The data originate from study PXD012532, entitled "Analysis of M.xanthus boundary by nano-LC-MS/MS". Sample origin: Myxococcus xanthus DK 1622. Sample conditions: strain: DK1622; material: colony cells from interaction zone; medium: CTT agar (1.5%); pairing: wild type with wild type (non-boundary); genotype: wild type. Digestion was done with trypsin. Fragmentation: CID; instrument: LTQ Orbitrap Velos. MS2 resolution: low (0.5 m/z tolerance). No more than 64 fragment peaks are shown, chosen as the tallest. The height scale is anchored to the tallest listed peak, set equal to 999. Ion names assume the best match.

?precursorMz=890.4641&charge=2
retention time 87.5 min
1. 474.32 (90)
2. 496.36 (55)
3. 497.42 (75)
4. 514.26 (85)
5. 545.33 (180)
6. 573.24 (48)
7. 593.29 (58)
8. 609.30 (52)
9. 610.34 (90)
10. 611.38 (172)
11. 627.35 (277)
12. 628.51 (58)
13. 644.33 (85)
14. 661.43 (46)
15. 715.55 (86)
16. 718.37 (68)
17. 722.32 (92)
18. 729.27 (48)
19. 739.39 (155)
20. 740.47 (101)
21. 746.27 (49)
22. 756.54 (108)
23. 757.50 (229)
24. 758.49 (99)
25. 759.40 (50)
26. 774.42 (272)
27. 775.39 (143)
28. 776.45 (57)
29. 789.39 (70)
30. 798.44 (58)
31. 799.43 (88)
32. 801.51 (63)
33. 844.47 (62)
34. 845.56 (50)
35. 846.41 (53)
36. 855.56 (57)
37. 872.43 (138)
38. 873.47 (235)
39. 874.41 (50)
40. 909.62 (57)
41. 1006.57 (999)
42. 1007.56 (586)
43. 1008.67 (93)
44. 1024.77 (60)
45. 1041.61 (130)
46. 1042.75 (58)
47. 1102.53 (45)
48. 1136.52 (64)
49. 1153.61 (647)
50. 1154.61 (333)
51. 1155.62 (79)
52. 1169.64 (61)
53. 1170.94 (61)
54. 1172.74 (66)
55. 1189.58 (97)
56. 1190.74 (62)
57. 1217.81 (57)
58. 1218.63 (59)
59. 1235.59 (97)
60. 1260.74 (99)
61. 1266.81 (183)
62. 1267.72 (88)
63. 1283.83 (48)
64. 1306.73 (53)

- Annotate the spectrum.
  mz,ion
611.38,y6
739.39,y7 +Q
909.62,y9 +GI
1006.57,y10 +P
1153.61,y11 +F
798.44,y15 2+
514.26,b5
627.35,b6 +I
774.42,b7 +F
1041.61,b10 +PGI
1169.64,b11 +Q
1283.83,b13 +GG
593.29,y6-H2O
722.32,y7-NH3
1136.52,y11-NH3
496.36,b5-H2O
609.30,b6-H2O
610.34,b6-NH3
756.54,b7-H2O
757.50,b7-NH3
628.51,b6 iso1
758.49,b7-NH3 iso1
775.39,b7 iso1
1007.56,y10 iso1
1042.75,b10 iso1
1154.61,y11 iso1

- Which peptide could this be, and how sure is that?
  AINSQIFPGIQGGPLMH, 99%

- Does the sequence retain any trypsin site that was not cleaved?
  The peptide contains none.

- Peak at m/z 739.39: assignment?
  m/z 739.39 represents y7, namely the last 7 residues (QGGPLMH), charge 1+.